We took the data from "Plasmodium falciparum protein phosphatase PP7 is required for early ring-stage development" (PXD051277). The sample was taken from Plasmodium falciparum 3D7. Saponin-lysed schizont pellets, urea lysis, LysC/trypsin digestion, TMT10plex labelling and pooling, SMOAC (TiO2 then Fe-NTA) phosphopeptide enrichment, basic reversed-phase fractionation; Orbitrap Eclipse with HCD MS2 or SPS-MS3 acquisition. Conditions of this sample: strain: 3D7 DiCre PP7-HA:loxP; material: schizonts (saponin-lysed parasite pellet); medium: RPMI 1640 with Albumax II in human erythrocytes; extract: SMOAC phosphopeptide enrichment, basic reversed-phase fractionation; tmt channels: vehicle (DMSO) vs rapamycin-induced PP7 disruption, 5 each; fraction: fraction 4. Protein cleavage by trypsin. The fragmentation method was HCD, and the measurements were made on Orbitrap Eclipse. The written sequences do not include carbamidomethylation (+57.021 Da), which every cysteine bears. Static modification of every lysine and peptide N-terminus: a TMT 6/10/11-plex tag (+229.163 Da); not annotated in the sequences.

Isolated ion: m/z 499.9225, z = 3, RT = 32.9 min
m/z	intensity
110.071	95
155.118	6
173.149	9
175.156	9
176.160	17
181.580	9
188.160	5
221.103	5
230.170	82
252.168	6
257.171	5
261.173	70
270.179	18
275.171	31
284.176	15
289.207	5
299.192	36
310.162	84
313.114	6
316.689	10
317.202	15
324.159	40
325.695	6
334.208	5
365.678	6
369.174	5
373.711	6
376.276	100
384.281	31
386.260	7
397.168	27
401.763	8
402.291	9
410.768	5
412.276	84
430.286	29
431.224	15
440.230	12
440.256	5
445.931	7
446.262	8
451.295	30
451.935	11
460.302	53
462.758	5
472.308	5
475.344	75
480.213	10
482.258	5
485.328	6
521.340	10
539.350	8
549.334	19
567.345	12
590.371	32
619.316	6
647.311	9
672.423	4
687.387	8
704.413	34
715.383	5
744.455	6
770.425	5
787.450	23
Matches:
- S[Phospho]IHM[Oxidation]NDVK: very high
Formula: C55[13C]8H107N14[15N]2O21PS
Calculated monoisotopic mass: 1496.7464 Da
Precursor mass error: -0.5 ppm
Bonds covered: 6 of 7
Protein's organism: Plasmodium falciparum
Precursor neutral mass: 1496.746 Da
Residues whose order the peaks leave open: I2-H3
Interpreted peaks:
ion	m/z
y1	376.276
y2	475.344
y3	590.371
y4	704.413
b1	397.168
b3	647.311
b3^2	324.159
y4-17	687.387
y5-64	787.450
b2-98	412.276
b3-98	549.334
b3-98^2	275.171
a1	369.174
a2	482.258
a3	619.316
H immonium	110.071
intact tag	230.170